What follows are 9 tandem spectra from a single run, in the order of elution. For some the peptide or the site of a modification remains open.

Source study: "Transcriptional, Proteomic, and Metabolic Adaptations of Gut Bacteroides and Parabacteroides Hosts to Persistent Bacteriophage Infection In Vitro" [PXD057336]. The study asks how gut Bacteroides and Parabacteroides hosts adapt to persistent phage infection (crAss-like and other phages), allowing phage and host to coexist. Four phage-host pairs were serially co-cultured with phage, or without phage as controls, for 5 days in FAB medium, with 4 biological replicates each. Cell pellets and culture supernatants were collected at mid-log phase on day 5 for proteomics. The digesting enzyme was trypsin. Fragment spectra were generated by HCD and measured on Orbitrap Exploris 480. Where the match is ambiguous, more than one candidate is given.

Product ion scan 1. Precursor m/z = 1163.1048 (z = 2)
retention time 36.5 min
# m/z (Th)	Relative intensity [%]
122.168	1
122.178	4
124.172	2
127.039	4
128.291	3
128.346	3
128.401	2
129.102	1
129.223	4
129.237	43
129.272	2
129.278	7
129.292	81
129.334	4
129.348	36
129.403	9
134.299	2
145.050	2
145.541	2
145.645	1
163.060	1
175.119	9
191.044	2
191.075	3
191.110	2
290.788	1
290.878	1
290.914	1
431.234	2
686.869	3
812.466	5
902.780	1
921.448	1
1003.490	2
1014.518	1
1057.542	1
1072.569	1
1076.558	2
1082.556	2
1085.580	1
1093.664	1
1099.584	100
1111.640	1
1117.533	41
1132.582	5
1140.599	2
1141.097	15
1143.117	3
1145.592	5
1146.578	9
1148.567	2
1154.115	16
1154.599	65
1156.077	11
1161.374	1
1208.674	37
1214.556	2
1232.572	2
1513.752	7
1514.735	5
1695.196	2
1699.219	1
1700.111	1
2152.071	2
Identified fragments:
175.119: y1
431.234: y4
1003.490: y9
1117.533: y10
1232.572: y11
1513.752: y14
812.466: b8
1093.664: b11
1208.674: b12
1214.556: y11-H2O
1154.115: precursor-H2O^2
1154.599: precursor-NH3^2
Rank 1: KLTAANGRPIADNQNTQTAGQR, probability 0.90
Precursor mass error: +0.2 ppm
Bond coverage: 6 of 21

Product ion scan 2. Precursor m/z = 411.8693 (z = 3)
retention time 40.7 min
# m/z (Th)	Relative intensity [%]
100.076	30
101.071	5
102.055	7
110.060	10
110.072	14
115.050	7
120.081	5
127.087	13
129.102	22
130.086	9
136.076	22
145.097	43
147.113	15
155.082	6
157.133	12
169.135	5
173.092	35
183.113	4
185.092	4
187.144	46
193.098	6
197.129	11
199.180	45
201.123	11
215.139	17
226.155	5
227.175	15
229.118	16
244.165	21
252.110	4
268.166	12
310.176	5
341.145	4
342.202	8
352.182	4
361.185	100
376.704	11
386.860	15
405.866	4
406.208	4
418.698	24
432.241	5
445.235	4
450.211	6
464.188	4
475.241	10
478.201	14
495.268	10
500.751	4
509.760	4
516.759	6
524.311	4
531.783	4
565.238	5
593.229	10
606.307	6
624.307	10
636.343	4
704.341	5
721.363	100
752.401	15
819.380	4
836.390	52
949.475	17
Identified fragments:
147.113: y1
310.176: y2
524.311: y4
752.401: y6
376.704: y6^2
445.235: y7^2
509.760: y8^2
115.050: b2
129.102: y1-H2O
130.086: y1-NH3
500.751: y8-H2O^2
464.188: b5-H2O
405.866: precursor-H2O^3
102.055: E immonium
110.072: H immonium
136.076: Y immonium
Rank 1: GGTEHPMTLYK, probability 0.90
Precursor mass error: +0.1 ppm
Bond coverage: 7 of 10

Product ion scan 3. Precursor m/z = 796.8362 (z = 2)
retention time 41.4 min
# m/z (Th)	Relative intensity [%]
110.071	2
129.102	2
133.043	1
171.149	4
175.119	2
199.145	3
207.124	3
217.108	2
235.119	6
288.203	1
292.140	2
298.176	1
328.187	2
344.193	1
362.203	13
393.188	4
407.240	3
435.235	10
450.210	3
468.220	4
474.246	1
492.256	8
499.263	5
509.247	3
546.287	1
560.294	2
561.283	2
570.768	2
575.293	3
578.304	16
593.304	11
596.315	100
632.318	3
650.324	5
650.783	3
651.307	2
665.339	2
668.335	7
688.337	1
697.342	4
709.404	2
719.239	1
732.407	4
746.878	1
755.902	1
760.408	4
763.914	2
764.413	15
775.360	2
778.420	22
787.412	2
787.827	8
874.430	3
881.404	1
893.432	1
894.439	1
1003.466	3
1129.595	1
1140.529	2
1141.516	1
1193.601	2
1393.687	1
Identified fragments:
175.119: y1
288.203: y2
546.287: y4
775.360: y6
874.430: y7
1003.466: y8
1140.529: y9
570.768: y9^2
650.783: y10^2
719.239: b5
787.827: precursor-H2O^2
110.071: H immonium
133.043: C(cam) immonium
Rank 1: EYC[+57.0215]HEVNDEELR, probability 0.90
Precursor mass error: +0.4 ppm
Bond coverage: 8 of 11

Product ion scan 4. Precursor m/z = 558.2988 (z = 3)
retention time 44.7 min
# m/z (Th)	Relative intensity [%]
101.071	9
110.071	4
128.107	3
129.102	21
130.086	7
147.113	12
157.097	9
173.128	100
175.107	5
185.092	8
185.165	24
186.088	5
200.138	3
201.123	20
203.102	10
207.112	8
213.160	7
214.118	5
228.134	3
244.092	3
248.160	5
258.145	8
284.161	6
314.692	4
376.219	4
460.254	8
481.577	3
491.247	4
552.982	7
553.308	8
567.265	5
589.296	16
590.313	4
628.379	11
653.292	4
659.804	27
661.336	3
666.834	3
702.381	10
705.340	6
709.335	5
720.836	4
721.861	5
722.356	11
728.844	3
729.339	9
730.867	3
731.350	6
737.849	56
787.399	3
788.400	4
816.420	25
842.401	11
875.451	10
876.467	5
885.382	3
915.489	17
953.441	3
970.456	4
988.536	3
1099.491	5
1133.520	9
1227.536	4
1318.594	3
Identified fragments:
147.113: y1
875.451: y8
988.536: y9
666.834: y12^2
730.867: y13^2
213.160: b2
129.102: y1-H2O
130.086: y1-NH3
721.861: y13-H2O^2
722.356: y13-NH3^2
185.165: a2
101.071: Q immonium
Rank 1: LVQTNEIGEDGKEIK, probability 0.90
Precursor mass error: +4.0 ppm
Bond coverage: 5 of 14
Probably mixed in: TTVNLESTPR, 2+, precursor 559.30. Ions: b2 203.102, y4 460.254, y5 589.296, y6 702.381, y7 816.420, y8 915.489

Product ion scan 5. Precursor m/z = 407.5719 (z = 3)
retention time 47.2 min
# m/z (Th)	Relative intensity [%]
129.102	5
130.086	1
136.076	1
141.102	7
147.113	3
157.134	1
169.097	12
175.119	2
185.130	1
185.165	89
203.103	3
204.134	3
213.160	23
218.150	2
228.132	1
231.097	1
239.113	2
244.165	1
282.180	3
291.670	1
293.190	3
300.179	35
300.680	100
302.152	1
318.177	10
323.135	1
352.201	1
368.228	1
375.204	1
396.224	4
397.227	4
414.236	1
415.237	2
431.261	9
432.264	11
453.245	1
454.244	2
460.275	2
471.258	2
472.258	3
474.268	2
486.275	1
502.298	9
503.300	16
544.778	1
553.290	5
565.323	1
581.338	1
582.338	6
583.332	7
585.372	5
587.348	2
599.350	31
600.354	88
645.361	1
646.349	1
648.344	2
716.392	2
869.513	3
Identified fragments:
147.113: y1
218.150: y2
460.275: y4
869.513: y9
352.201: b3
648.344: b7
129.102: y1-H2O
130.086: y1-NH3
Rank 1: ITHPGAAILEAK, probability 0.80 or IAHPGTAILEAK, probability 0.10
Another sequence also explains some of the peaks.
Probably mixed in: VIPALNGK, 2+, precursor 406.26. Ions: y2 204.134, b2 213.160, y3 318.177, y4 431.261, y5 502.298, y6 599.350

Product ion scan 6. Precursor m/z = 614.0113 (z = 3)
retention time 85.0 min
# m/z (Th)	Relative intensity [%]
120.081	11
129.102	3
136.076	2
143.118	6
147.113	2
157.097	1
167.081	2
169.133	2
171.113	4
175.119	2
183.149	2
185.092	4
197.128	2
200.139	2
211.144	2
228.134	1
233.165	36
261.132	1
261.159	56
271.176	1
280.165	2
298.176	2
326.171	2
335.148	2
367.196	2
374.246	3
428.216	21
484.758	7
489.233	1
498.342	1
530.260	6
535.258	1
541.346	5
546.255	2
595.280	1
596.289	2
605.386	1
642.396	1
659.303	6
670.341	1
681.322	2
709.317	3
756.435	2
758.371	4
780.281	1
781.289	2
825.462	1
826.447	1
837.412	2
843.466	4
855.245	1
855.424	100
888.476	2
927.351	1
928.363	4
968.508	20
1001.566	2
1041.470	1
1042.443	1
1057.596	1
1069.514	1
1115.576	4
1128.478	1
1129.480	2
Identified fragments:
175.119: y1
541.346: y5
271.176: y5^2
642.396: y6
756.435: y7
843.466: y8
1057.596: y10
171.113: b2
670.341: b7
825.462: y8-H2O
826.447: y8-NH3
143.118: a2
Rank 1: AVEEGAIITLSNTPVAVR, probability 0.90
Precursor mass error: +1.0 ppm
Bond coverage: 8 of 17
Probably mixed in: LFIPVEYGYK, 2+, precursor 614.83. Ions: y1 147.113, b2 261.159, y3 367.196, b3 374.246, y4 530.260, y5 659.303, y6 758.371, y7 855.424, y8 968.508, y9 1115.576

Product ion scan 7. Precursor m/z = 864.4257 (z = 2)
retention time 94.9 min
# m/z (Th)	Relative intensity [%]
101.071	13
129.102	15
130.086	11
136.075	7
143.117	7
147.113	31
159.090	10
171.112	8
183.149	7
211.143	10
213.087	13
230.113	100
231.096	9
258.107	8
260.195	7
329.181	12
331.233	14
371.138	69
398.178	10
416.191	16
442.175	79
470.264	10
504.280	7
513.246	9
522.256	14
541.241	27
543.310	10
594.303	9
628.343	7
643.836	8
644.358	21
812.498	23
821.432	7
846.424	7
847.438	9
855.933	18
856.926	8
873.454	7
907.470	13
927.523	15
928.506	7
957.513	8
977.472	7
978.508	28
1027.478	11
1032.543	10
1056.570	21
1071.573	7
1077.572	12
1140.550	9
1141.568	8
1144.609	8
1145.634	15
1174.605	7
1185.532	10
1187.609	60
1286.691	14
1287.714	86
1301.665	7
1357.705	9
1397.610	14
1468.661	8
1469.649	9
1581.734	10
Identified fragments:
147.113: y1
260.195: y2
331.233: y3
543.310: y5
812.498: y7
927.523: y8
1056.570: y9
1187.609: y10
594.303: y10^2
1286.691: y11
643.836: y11^2
1357.705: y12
371.138: b3
442.175: b4
541.241: b5
1185.532: b10
1397.610: b12
1468.661: b13
1581.734: b14
129.102: y1-H2O
130.086: y1-NH3
513.246: a5
143.117: int AV-CO
171.112: int AV
213.087: int PD
101.071: Q immonium
Rank 1: [-17.0265]-QMQAVMEDLRPDAIK, probability 0.99
Precursor mass error: -0.8 ppm
Bond coverage: 10 of 14

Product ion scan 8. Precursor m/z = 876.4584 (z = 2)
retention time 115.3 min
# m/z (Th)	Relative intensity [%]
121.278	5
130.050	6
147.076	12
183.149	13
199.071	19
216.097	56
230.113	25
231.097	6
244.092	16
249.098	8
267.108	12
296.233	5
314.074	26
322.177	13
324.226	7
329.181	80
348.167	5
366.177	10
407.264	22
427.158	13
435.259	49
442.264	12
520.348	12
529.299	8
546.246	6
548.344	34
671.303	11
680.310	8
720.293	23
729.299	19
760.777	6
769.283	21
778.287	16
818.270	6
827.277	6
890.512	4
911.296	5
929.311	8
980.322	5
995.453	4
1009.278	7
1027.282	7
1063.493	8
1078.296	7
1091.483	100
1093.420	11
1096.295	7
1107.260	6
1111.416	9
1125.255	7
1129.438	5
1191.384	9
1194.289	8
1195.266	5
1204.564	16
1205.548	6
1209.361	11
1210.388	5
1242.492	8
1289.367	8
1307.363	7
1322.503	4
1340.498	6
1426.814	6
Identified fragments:
1091.483: y10
546.246: y10^2
1204.564: y11
322.177: b3
435.259: b4
548.344: b5
329.181: y3-NH3
407.264: a4
520.348: a5
324.226: int LPI
Rank 1: [-17.0265]-QLPIIIPTSTDDEQAK, probability 0.90
Precursor mass error: +1.9 ppm
Bond coverage: 4 of 15

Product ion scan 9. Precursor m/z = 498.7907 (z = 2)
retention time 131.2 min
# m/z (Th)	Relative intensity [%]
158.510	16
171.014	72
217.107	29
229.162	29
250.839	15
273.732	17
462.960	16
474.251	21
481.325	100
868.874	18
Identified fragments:
474.251: b4
Rank 1: [+42.0106]-TTKTKFTK, probability 0.60 or none of these, probability 0.40